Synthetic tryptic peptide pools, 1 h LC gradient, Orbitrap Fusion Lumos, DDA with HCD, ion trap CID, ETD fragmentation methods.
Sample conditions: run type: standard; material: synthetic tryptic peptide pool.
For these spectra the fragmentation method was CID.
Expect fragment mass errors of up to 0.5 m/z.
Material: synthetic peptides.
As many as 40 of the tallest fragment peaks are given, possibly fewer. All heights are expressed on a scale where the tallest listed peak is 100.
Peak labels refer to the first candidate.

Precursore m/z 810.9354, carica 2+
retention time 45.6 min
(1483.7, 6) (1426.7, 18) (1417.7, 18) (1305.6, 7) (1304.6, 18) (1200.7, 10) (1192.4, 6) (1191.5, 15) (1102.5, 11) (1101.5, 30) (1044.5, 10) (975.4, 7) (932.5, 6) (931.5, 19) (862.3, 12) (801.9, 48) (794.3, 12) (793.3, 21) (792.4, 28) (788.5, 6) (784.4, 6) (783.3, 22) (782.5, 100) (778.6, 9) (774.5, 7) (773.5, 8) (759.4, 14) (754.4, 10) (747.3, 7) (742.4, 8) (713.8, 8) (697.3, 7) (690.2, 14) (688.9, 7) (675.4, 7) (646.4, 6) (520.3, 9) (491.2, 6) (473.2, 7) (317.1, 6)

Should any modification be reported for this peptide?
No modification to report.

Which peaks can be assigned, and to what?
y3 +IGK	317.1
y6 +SEI	646.4
y7 +L	759.4
y9 +GD	931.5
y10 +L	1044.5
y11 +G	1101.5
y12 +V	1200.7
y14 +PE	1426.7
y14++	713.8
y15 +G	1483.7
b5	520.3
b7 +GL	690.2
b8 +G	747.3
b9 +D	862.3
b10 +L	975.4
b12 +SE	1191.5
b13 +I	1304.6
b14 +I	1417.7
y7-NH3 or y15++	742.4
p-H2O++	801.9
y9 isotope	932.5
y11 isotope	1102.5
b12 isotope	1192.4
b13 isotope	1305.6

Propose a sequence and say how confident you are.
- HGPEVGLGDLSEIIGK (99%)

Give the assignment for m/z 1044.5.
At m/z 1044.5: y10, corresponding to the last 10 residues (LGDLSEIIGK), charge 1+.

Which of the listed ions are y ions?
y3, y6, y7, y9, y10, y11, y12, y14 and y15.